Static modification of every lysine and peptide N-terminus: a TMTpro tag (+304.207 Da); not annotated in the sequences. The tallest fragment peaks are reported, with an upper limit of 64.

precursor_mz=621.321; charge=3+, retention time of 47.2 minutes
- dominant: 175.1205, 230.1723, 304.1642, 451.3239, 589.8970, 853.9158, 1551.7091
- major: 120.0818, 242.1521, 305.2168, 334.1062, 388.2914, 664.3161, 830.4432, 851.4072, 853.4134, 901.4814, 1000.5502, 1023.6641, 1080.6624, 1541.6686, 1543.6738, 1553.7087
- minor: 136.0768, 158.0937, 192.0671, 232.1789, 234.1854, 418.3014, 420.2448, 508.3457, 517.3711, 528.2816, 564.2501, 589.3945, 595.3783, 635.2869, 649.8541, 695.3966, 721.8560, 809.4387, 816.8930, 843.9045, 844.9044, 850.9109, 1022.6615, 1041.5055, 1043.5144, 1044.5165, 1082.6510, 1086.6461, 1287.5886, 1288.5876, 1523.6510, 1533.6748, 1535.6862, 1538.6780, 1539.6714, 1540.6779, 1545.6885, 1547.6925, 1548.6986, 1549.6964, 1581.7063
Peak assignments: 175.12 = y1, 304.16 = y2, 564.25 = y4, 635.29 = y5, 721.86 = y9++, 420.24 = b1, 664.32 = b3, 649.85 = b6++, 158.09 = y1-NH3, 305.22 = cleaved tag
Best hit: DEDMKAMEER
Est. probability: 0.99
Lower-ranked matches: none
Modified residues: only the fixed ones
Molecular formula: C64[13C]14H130N16[15N]4O27S2
Calculated mass: 1860.9207 Da
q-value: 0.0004
Neutral mass: 1860.941 Da

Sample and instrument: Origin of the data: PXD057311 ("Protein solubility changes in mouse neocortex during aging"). The sample was prepared from Mus musculus. The peptides come from proteins digested with trypsin. The instrument was Orbitrap Exploris 480, and the fragmentation method was HCD.